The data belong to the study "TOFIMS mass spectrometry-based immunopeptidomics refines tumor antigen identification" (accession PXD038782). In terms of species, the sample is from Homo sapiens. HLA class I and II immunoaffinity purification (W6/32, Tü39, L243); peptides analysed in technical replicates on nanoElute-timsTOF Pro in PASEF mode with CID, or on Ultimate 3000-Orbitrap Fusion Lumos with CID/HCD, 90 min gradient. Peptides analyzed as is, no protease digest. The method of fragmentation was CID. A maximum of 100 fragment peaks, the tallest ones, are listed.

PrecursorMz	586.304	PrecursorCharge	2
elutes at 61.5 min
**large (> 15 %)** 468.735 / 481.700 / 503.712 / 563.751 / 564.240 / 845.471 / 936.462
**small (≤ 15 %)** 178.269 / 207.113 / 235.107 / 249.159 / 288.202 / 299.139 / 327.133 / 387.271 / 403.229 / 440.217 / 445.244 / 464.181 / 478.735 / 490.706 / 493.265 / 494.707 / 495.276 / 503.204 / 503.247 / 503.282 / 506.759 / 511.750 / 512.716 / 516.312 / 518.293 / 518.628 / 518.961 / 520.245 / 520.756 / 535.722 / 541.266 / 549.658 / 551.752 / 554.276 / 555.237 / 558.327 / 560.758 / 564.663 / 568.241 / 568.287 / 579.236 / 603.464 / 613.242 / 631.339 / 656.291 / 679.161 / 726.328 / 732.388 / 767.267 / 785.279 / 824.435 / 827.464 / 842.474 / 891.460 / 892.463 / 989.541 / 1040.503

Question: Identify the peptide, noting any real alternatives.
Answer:
  YYLTDIDRI (confidence 0.99)

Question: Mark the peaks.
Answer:
288.20 y2
299.14 a2
327.13 b2
403.23 y3
440.22 b3
511.75 b8-H2O²⁺
516.31 y4
520.76 b8²⁺
541.27 b4
631.34 y5
656.29 b5
732.39 y6
827.46 y7-H2O
845.47 y7
1040.50 b8
Another precursor seems to contribute: AYPILYM[+15.9949]HF [z=2] - b2 235.11, b4 445.24, b5 558.33, y4 613.24, y5 726.33, y7 936.46